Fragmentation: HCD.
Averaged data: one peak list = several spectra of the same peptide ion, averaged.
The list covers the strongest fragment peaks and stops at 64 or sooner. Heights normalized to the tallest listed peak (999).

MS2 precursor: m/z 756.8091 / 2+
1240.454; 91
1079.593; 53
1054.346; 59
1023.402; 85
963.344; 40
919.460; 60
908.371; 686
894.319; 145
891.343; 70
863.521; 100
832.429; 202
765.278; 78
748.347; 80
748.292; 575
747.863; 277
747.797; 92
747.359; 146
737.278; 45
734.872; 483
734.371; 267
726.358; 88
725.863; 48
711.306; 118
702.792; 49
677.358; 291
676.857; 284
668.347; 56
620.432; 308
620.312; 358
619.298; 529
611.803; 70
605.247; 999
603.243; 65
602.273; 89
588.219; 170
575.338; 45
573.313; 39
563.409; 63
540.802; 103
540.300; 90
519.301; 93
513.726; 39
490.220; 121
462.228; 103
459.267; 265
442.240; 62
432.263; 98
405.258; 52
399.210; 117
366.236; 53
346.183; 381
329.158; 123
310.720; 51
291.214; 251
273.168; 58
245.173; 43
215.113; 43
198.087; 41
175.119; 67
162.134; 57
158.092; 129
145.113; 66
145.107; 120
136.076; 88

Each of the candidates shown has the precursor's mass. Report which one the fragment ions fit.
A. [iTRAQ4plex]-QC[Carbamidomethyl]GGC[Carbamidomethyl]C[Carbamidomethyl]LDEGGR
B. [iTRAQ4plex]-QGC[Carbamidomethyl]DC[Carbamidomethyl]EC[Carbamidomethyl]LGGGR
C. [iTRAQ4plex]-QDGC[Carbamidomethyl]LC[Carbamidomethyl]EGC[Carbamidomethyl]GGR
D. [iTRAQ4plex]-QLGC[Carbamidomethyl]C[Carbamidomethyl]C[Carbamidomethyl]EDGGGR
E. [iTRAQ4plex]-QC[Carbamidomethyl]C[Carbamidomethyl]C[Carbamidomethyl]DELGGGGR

Best fit: B

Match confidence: confident
Identified fragments: 145.107 -> cleaved tag, 158.092 -> y1-NH3, 175.119 -> y1, 215.113 -> y2-NH3, 245.173 -> a1, 273.168 -> b1, 329.158 -> y4-NH3, 346.183 -> y4, 442.240 -> y5-NH3, 459.267 -> y5, 462.228 -> a3, 490.220 -> b3, 588.219 -> b4-NH3, 602.273 -> y6-NH3, 605.247 -> b4, 619.298 -> y6, 737.278 -> a5, 747.797 -> parent-H2O(2+), 748.292 -> parent-NH3(2+), 748.347 -> y7, 765.278 -> b5, 891.343 -> y8-NH3, 894.319 -> b6, 908.371 -> y8, 1023.402 -> y9, 1054.346 -> b7, 1240.454 -> y11